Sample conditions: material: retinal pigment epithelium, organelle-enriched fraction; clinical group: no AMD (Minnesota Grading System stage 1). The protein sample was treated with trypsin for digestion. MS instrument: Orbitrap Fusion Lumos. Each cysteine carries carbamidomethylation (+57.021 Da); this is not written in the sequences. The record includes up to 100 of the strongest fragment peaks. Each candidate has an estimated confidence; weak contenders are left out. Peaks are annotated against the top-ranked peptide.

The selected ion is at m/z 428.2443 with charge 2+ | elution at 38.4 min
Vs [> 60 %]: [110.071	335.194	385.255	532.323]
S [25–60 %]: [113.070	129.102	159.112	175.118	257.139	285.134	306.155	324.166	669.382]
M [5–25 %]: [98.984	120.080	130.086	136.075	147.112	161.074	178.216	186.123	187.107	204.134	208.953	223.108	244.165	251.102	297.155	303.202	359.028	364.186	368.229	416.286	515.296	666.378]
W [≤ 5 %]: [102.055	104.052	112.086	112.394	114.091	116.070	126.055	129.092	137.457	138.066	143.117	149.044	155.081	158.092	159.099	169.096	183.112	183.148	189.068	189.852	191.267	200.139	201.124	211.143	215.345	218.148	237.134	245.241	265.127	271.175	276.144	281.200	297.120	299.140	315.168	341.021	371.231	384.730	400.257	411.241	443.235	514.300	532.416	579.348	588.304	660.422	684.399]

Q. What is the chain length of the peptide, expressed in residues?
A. Peptide length = 7 residues.

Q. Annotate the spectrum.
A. 110.071 immonium H | 112.086 immonium R-NH3 | 120.080 immonium F | 158.092 y1-NH3 | 159.112 a2 | 169.096 b2-H2O | 175.118 y1 | 183.148 int. PL-CO | 187.107 b2 | 211.143 int. PL | 237.134 int. VH | 257.139 int. HF-CO | 271.175 y2-NH3 | 285.134 int. HF | 306.155 b3-H2O | 324.166 b3 | 335.194 y5^2 | 368.229 y3-NH3 | 384.730 y6^2 | 385.255 y3 | 515.296 y4-NH3 | 532.323 y4 | 669.382 y5

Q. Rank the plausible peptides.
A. SVHFPLR (confidence 99%)

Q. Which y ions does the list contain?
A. y1, y3, y4, y5 and y6.

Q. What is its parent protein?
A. Bridge-like lipid transfer protein family member 1 (BLTP1, Q2LD37), residues 2078 to 2084.

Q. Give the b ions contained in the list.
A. b2 and b3.